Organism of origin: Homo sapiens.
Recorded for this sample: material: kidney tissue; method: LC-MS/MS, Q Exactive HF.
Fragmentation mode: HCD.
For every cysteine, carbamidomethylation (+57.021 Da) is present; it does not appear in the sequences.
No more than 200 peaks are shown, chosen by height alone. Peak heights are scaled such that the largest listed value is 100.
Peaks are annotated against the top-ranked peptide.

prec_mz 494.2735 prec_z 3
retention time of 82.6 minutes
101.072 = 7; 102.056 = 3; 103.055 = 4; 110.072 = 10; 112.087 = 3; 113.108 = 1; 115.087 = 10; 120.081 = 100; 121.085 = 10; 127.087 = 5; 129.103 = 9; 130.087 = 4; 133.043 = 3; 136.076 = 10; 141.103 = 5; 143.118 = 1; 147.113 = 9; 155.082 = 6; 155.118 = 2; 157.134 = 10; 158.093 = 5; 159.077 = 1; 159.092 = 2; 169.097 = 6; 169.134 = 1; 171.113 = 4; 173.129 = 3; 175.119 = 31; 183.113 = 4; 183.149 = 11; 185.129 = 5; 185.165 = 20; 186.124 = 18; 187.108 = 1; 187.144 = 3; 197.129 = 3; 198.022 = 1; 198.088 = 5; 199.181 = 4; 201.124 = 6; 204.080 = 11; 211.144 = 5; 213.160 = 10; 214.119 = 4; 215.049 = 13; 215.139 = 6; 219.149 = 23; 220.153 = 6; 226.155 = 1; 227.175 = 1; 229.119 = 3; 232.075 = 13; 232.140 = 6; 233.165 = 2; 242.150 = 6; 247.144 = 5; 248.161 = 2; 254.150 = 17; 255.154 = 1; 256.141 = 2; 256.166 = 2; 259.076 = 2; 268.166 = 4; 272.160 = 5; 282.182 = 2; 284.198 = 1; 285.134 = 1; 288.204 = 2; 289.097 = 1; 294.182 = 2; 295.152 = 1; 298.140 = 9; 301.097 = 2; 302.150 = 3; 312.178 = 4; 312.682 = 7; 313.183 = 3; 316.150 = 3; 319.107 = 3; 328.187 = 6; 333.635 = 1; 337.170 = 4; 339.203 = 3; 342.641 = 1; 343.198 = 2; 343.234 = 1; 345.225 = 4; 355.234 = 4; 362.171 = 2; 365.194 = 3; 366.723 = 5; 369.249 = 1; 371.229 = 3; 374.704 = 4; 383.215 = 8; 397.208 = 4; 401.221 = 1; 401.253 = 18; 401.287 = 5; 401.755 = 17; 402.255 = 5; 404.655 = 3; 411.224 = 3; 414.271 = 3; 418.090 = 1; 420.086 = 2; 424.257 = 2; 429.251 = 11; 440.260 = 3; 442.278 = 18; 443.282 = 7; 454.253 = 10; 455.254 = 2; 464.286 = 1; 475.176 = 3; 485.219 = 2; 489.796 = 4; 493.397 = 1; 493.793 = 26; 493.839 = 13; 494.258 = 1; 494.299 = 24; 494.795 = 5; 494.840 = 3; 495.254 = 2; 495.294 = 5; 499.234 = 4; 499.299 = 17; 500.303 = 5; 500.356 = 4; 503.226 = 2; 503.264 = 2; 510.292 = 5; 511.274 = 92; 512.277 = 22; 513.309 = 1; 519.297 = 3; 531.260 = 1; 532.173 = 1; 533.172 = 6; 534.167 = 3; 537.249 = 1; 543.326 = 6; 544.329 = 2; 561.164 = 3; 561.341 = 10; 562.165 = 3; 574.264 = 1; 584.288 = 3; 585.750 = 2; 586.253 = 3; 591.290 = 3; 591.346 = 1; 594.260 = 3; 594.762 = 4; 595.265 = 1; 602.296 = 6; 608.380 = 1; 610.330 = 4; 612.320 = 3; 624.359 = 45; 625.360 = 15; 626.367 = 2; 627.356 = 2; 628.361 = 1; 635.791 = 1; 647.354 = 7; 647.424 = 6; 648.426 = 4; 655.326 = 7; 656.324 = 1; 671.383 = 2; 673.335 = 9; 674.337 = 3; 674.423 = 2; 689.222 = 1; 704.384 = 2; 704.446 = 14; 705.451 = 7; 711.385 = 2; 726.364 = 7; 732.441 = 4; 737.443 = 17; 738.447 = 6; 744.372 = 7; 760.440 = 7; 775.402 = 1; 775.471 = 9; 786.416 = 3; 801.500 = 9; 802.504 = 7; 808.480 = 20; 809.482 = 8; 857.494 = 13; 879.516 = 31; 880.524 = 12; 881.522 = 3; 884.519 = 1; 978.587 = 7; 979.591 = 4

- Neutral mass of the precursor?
  1479.799 Da, i.e. (m/z − 1.00728) × 3.

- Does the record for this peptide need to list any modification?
  Negative.

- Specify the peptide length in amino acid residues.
  Its length is 15 residues.

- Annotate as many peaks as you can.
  [(175.12, "y1"), (312.18, "y2"), (383.22, "y3"), (454.25, "y4"), (511.27, "y5"), (256.14, "y5^2"), (624.36, "y6"), (312.68, "y6^2"), (737.44, "y7"), (808.48, "y8"), (879.52, "y9"), (440.26, "y9^2"), (978.59, "y10"), (489.80, "y10^2"), (232.08, "b2"), (289.10, "b3"), (503.23, "b5"), (602.30, "b6"), (673.34, "b7"), (744.37, "b8"), (158.09, "y1-17"), (295.15, "y2-17"), (485.22, "b5-18"), (584.29, "b6-18"), (655.33, "b7-18"), (726.36, "b8-18"), (204.08, "a2"), (242.15, "internal-VAA"), (254.15, "internal-GTL-18"), (256.17, "internal-AAL"), (272.16, "internal-GTL"), (284.20, "internal-LVA"), (301.10, "internal-CGT-18"), (319.11, "internal-CGT"), (355.23, "internal-LVAA"), (369.25, "internal-AALL"), (371.23, "internal-GTLV"), (110.07, "imm(H)"), (112.09, "imm(R-17)"), (133.04, "imm(C(cam))"), (255.15, "internal-GTL-18 isotope"), (313.18, "y6^2 isotope"), (455.25, "y4 isotope"), (512.28, "y5 isotope"), (625.36, "y6 isotope"), (626.37, "y6 2nd isotope"), (656.32, "b7-18 isotope"), (674.34, "b7 isotope"), (738.45, "y7 isotope"), (809.48, "y8 isotope"), (880.52, "y9 isotope"), (881.52, "y9 2nd isotope"), (979.59, "y10 isotope")]

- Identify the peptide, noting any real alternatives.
  ACGTLVAALLGAAHR
Confidence: 99%

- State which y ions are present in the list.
  y1, y2, y3, y4, y5, y6, y7, y8, y9 and y10.

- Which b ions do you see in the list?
  b2, b3, b5, b6, b7 and b8.